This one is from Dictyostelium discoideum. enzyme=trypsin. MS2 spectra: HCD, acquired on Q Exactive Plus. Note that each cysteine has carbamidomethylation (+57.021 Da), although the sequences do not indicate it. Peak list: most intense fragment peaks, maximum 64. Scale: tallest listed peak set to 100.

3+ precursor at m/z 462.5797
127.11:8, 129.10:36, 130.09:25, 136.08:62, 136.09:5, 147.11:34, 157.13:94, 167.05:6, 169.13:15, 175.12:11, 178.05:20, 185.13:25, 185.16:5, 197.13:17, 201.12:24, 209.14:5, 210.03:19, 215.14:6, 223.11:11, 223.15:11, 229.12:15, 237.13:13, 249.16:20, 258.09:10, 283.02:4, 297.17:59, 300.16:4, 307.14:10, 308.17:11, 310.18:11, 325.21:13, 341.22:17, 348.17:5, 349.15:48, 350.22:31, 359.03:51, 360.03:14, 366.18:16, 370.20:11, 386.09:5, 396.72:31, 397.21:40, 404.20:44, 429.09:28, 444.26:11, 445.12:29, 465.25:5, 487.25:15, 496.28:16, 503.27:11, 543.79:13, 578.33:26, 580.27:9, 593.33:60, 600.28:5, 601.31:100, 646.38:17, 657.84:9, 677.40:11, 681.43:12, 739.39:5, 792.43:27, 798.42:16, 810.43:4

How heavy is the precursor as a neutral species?
That works out to 1384.717 Da: (m/z − 1.00728) × 3.

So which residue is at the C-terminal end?
Lysine (K)

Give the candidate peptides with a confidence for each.
ALDLYAHVVPCK (confident, 99%)

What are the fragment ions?
601.31 (y10++), 157.13 (a2), 136.08 (imm. Y), 404.20 (y3), 129.10 (y1-H2O), 147.11 (y1), 185.13 (b2), 130.09 (y1-NH3), 487.25 (y8++), 543.79 (y9++), 503.27 (y4), 370.20 (y6++), 308.17 (int(AHV)), 307.14 (y2), 657.84 (y11++), 739.39 (y6), 300.16 (b3), 810.43 (y7)

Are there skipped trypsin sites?
Zero missed sites.

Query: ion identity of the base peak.
mz=601.31; ion=y10++; description=the last 10 residues (DLYAHVVPCK), charge 2+